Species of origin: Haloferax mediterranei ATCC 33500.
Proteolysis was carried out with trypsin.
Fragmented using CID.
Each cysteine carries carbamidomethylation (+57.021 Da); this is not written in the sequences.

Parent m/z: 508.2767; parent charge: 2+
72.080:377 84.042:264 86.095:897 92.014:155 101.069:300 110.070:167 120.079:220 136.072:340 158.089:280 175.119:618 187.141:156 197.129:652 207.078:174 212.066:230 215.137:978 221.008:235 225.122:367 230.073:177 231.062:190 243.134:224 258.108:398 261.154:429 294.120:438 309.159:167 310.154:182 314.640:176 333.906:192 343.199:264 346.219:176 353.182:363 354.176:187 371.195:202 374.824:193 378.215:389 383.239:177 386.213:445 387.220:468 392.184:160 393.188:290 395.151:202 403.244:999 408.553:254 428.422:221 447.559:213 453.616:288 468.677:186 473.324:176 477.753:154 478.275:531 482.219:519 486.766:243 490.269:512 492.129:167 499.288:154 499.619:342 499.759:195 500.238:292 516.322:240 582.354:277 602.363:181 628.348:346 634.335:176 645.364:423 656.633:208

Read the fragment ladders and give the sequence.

The precursor, m/z 508.2767 with charge state 2+, has neutral mass 1014.539 Da.

Stepping through the y ions from the C-terminus, beginning from water plus a proton (19.018):
y1 175.119: +156.101 = R
y2 346.219: +171.100 = K(+43.01)
y3 403.244: +57.025 = G
y4 516.322: +113.078 = L/I
y5 645.364: +129.042 = E
What remains between the final y ion and the whole peptide (MH+)? 370.18 = residues left unassigned

We read the b series from the N-terminus, starting from a proton (1.007):
b2 243.134: +242.127 = a gap (could be E + L/I, or K + N, in either order)
b3 371.195: +128.061 = Q
b4 500.238: +129.043 = E

Result: [242.127 Da]QELGK[+43.0058]R, incomplete where a mass is shown. Mass does not tell L from I, so L stands for either.

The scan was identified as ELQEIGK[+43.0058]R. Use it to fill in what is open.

The gap of 242.127 is EL, calculated 242.127.
The whole peptide comes to 1014.546 Da, against 1014.539 measured.

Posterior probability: 90%
Fragment annotation: 175.12 y1, 346.22 y2, 403.24 y3, 516.32 y4, 645.36 y5, 387.22 y6^2, 243.13 b2, 371.20 b3, 500.24 b4, 158.09 y1-17, 386.21 y3-17, 628.35 y5-17, 378.22 y6-18^2, 225.12 b2-18, 353.18 b3-18, 482.22 b4-18, 215.14 a2, 343.20 a3, 499.76 parent-17^2, 258.11 internal QE, 86.10 imm(L/I), 101.07 imm(Q)